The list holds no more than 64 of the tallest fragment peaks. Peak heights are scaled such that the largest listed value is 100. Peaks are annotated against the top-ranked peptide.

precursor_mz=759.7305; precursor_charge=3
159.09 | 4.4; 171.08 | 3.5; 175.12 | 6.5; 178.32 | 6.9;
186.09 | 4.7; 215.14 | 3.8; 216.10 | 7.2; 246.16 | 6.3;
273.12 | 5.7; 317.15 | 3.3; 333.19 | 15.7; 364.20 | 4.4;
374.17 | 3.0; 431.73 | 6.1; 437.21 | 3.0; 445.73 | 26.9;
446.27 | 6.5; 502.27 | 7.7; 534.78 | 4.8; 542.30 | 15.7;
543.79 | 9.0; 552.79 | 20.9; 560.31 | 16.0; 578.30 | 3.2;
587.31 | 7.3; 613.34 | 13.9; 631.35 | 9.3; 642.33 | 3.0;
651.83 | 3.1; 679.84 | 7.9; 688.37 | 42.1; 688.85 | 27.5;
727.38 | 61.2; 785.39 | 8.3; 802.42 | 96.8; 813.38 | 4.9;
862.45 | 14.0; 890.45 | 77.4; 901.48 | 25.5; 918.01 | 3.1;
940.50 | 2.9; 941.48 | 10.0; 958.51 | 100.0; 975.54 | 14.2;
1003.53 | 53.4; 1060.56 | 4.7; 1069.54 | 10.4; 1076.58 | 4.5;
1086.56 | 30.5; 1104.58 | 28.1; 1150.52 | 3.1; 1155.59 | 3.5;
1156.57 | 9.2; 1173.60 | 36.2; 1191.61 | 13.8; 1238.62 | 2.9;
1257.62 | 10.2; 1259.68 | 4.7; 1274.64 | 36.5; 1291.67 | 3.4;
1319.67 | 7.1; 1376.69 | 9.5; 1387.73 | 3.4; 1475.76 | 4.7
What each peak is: y10 = 958.51 | y8 = 802.42 | b8 = 890.45 | b7 = 727.38 | b9 = 1003.53 | y7 = 688.37 | y13 = 1274.64 | y12 = 1173.60 | y11 = 1086.56 | b10 = 1104.58 | b13 2+ = 688.85 | b8 2+ = 445.73 | y9 = 901.48 | b10 2+ = 552.79 | y5 = 560.31 | b5 = 542.30 | y3 = 333.19 | a9 = 975.54 | a8 = 862.45 | b6 = 613.34 | b11 = 1191.61 | y11-NH3 = 1069.54 | y13-NH3 = 1257.62 | y10-NH3 = 941.48 | b13 = 1376.69 | y6 = 631.35 | y12-NH3 = 1156.57 | y11 2+ = 543.79 | y8-NH3 = 785.39 | b13-H2O 2+ = 679.84 | b9 2+ = 502.27 | y12 2+ = 587.31 | int. QS = 216.10 | b12 = 1319.67 | y1 = 175.12 | y4 = 446.27 | y2 = 246.16 | int. SQG = 273.12 | y11-H2O 2+ = 534.78 | b14 = 1475.76 | int. AN = 186.09 | a10 = 1076.58 | b7 2+ = 364.20 | int. LT = 215.14 | y12-H2O = 1155.59 | a12 = 1291.67 | y14 = 1387.73 | int. TSQ = 317.15 | y12-H2O 2+ = 578.30 | b8-NH3 2+ = 437.21 | int. TSQG = 374.17 | y10-H2O = 940.50
Best match: RAQSVANYLTSQGVNGANLSAR (prob. 0.99)
PTMs: none
Matched intensity: 95%
Backbone bonds with an ion: 17 of 21
Observed mass: 2276.170 Da

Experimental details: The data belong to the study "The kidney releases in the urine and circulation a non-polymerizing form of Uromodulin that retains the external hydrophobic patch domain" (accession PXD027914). Enzyme: trypsin. Peptides were fragmented with HCD.